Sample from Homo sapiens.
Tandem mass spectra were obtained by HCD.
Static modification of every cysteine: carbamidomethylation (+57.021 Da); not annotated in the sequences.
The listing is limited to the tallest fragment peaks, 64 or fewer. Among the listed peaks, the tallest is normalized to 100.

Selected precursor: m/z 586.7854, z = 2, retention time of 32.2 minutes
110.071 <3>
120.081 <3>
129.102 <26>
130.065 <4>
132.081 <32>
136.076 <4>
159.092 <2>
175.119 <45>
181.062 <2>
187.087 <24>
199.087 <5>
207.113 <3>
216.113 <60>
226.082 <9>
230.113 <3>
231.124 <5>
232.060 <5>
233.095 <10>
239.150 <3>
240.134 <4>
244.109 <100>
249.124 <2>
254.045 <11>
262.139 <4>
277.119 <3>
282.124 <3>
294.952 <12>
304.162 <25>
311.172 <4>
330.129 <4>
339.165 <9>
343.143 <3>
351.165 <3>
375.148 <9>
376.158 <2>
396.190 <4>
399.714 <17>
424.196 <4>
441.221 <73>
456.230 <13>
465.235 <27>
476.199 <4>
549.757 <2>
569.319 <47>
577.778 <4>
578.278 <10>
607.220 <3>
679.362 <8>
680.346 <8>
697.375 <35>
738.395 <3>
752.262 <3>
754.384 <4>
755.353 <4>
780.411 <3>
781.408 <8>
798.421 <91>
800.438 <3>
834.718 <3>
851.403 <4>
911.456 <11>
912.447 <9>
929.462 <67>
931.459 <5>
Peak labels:
* 244.11 = b2
* 798.42 = y6
* 441.22 = y3
* 929.46 = y7
* 216.11 = a2
* 569.32 = y4
* 175.12 = y1
* 697.38 = y5
* 465.24 = y7²⁺
* 304.16 = y2
* 399.71 = y6²⁺
* 456.23 = y7-H2O²⁺
* 911.46 = y7-H2O
* 233.10 = internal MT
* 578.28 = precursor-NH3²⁺
* 375.15 = b3
* 680.35 = y5-NH3
* 679.36 = y5-H2O
* 851.40 = b7-H2O
* 424.20 = y3-NH3
* 577.78 = precursor-H2O²⁺
* 476.20 = b4
* 780.41 = y6-H2O
* 230.11 = internal TQ
* 110.07 = immonium H
* 159.09 = immonium W
* 549.76 = y8-NH3²⁺
Assignment: GWMTQKHER
P(correct): 99%
Modified residues: none; Elemental formula: C50H77N17O14S; Calculated monoisotopic mass: 1171.5557 Da; Matched intensity: 74%; Protein match: Epoxide hydrolase 1 (EPHX1, P07099); Residues: 381-389; Residues whose order the peaks leave open: G1-W2